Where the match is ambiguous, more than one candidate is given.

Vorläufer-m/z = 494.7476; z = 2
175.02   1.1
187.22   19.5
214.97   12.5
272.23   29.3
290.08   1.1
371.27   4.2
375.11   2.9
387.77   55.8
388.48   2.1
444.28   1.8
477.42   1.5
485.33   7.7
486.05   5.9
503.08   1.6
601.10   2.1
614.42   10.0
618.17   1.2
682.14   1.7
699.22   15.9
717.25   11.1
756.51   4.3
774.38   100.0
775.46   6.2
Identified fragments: 175.02 y1 +R; 272.23 y2 +P; 371.27 y3 +V; 485.33 y4 +N; 614.42 y5 +E; 774.38 y6 +C[+57.0215]; 387.77 y6^2; 214.97 b2 +TI; 375.11 b3 +C[+57.0215]; 618.17 b5 +EN; 717.25 b6 +V; 756.51 y6-H2O; 601.10 b5-NH3; 699.22 b6-H2O; 187.22 a2; 775.46 y6 M+1
Candidate sequences:
1. TIC[+57.0215]ENVPR (99%)
Modifications: carbamidomethylation on C3
Chemical formula: C40H69N13O14S
Calculated monoisotopic mass: 987.4808 Da
Precursor error: -0.1 ppm
Matched intensity: 95%
Protein match: Spider silk-constituting element SpiCE-NMa2A1 (SpiCE-NMa2A1, A0A8X6UPN3)
Location: 40-47
Organism: Nephila pilipes
Measured neutral mass: 987.481 Da
Order taken from the database: T1-I2

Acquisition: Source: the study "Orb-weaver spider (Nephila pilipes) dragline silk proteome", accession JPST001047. The biological material was derived from Nephila pilipes. Sample details: material: dragline silk. Cleaved with trypsin. Acquisition instrument: LTQ Orbitrap. MS2 resolution: low (0.5 m/z tolerance).